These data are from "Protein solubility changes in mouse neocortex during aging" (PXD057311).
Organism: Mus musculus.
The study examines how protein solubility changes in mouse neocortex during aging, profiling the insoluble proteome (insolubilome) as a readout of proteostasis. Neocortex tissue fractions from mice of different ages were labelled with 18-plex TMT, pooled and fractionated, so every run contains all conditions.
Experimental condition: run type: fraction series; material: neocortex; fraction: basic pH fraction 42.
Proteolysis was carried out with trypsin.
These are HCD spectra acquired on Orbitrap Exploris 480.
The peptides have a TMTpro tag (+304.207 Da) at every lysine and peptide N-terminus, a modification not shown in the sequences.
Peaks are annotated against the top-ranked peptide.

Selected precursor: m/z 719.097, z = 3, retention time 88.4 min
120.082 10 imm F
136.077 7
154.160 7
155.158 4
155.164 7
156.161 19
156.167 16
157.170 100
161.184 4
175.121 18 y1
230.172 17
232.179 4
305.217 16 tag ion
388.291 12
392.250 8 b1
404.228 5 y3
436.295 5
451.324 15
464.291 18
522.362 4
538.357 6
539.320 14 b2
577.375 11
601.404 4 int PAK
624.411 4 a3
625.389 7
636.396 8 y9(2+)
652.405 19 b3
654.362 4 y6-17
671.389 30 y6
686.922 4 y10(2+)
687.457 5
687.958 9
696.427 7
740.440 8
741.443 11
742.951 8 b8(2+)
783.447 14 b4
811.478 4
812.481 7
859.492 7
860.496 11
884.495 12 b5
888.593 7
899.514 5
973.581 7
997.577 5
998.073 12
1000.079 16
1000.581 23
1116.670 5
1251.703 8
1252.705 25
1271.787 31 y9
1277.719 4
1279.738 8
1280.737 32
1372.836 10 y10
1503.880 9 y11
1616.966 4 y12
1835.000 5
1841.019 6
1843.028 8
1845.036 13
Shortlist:
1) SFLMTPAKPAVTQR (prob. 99%)
Mods: only the fixed ones | Monoisotopic mass: 2154.2480 Da | Cleavages seen: 8 of 13 | Precursor neutral mass: 2154.269 Da